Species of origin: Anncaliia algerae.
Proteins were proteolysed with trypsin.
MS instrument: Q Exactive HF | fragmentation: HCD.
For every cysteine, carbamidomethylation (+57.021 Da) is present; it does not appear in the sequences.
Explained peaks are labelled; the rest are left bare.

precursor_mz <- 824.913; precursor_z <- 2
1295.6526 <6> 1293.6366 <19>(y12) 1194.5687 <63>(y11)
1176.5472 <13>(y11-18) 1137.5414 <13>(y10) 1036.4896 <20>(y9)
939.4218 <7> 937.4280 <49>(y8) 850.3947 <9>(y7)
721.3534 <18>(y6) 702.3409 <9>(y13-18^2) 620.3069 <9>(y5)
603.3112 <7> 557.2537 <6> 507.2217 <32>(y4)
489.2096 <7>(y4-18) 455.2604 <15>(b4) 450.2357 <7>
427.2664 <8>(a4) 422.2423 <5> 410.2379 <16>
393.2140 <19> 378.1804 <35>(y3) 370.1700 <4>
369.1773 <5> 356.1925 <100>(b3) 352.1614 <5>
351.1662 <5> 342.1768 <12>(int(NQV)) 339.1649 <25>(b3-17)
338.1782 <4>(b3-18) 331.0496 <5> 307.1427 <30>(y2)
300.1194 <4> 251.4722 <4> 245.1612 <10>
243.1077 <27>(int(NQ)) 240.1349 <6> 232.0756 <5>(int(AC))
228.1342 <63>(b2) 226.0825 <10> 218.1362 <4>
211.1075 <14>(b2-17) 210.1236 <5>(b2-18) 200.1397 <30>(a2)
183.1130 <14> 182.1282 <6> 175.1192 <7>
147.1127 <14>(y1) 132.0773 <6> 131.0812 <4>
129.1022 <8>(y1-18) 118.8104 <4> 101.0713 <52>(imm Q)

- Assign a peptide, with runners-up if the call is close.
  1) LNQVGTVSETIEACK	0.99

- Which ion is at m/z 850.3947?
  m/z 850.3947: y7, the last 7 residues (ETIEACK), charge 1+.

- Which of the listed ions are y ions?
  y1, y2, y3, y4, y5, y6, y7, y8, y9, y10, y11 and y12.